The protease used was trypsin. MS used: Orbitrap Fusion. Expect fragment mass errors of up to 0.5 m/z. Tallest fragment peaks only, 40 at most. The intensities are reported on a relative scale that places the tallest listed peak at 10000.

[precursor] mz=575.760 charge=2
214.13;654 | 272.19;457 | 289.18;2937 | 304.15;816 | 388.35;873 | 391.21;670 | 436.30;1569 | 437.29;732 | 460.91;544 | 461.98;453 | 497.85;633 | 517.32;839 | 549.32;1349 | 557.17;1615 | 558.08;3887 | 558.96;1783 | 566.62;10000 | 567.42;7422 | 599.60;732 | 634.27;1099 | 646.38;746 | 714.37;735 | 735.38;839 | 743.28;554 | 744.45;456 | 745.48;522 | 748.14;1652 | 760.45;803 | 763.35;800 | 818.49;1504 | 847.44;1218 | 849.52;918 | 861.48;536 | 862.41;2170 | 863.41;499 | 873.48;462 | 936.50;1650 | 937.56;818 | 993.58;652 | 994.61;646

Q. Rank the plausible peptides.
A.
1. [+27.9949]-QFSNEEVNR (high, 90%)

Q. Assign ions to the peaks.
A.
mz,ion
272.19,y(2)-NH3
289.18,y(2)
304.15,b(2)
388.35,y(3)
391.21,b(3)
497.85,y(8)++
517.32,y(4)
566.62,p-H2O++
634.27,b(5)
646.38,y(5)
735.38,a(6)
760.45,y(6)
763.35,b(6)
847.44,y(7)
862.41,b(7)
863.41,b(7) iso1

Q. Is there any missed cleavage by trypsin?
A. No missed sites.